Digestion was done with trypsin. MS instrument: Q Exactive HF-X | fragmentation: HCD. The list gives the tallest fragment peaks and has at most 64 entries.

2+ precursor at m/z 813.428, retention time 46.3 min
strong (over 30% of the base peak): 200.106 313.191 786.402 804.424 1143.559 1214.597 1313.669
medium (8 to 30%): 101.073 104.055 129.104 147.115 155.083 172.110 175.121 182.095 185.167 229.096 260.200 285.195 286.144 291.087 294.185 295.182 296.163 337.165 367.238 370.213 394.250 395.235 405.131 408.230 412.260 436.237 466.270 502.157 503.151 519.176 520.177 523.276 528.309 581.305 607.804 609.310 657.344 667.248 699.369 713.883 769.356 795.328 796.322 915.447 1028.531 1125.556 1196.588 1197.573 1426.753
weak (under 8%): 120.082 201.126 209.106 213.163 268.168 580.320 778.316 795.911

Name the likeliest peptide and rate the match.
QAIVADLESGNHMLK
Confidence: 99%
Other possibilities: none

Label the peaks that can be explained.
101.073 → a1
104.055 → immonium M
129.104 → y1-H2O
147.115 → y1
172.110 → a2
182.095 → b2-H2O
185.167 → int(IV-CO)
200.106 → b2
213.163 → int(IV)
260.200 → y2
285.195 → a3
286.144 → int(VAD)
295.182 → b3-H2O
296.163 → b3-NH3
313.191 → b3
394.250 → b4-H2O
395.235 → b4-NH3
412.260 → b4
466.270 → b5-NH3
580.320 → b6-H2O
581.305 → b6-NH3
607.804 → y11++
609.310 → b12-H2O++
657.344 → y12++
699.369 → y6
713.883 → y13++
786.402 → y7
804.424 → parent-H2O++
915.447 → y8
1028.531 → y9
1125.556 → y10-H2O
1143.559 → y10
1196.588 → y11-H2O
1197.573 → y11-NH3
1214.597 → y11
1313.669 → y12
1426.753 → y13

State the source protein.
Valine--tRNA ligase (valS, A0AB35FX62, Leuconostoc gelidum), residues 332 to 346; number of other genes with the same peptide: 1.